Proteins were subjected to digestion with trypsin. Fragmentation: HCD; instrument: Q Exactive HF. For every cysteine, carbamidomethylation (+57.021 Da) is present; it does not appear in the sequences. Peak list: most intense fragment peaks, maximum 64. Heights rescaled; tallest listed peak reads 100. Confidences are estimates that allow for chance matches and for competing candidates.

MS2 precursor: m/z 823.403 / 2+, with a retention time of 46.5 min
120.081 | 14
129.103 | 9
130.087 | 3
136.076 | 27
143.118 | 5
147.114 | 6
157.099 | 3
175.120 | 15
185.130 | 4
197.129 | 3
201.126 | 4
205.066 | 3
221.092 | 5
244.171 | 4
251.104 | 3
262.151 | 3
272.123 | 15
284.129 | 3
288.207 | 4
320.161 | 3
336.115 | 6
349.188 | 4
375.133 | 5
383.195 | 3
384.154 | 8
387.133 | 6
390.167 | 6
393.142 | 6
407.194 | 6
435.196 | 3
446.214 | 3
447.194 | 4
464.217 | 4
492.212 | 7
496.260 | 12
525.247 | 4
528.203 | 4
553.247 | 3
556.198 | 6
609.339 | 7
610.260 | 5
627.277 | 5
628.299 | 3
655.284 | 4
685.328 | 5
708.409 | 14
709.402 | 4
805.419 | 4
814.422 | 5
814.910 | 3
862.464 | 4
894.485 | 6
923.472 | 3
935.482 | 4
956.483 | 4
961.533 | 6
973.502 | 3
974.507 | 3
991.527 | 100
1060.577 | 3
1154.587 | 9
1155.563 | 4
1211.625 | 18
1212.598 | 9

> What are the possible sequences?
{"VGDYGYPADVLFSSR": "secure, 99%"}

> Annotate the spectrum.
991.53: y9, 136.08: Y immonium, 1211.63: y11, 175.12: y1, 272.12: b3, 120.08: F immonium, 708.41: y6, 496.26: y4, 129.10: a2, 1154.59: y10, 609.34: y5, 492.21: b5, 393.14: GDYG internal, 407.19: a4, 894.49: y8, 627.28: a6, 221.09: YG internal, 805.42: y7-18, 464.22: a5, 349.19: y3, 655.28: b6, 447.19: YPAD internal, 435.20: b4, 974.51: y9-17, 157.10: b2, 973.50: y9-18, 383.20: PADV internal, 262.15: y2

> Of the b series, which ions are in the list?
b2, b3, b4, b5 and b6.

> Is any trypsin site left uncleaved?
Count: 0.

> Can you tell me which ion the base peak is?
Ion: y9. m/z: 991.527. Corresponds to the last 9 residues (PADVLFSSR), charge 1+.

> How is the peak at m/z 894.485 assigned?
The peak at m/z 894.485 comes from y8, that is, the last 8 residues (ADVLFSSR), charge 1+.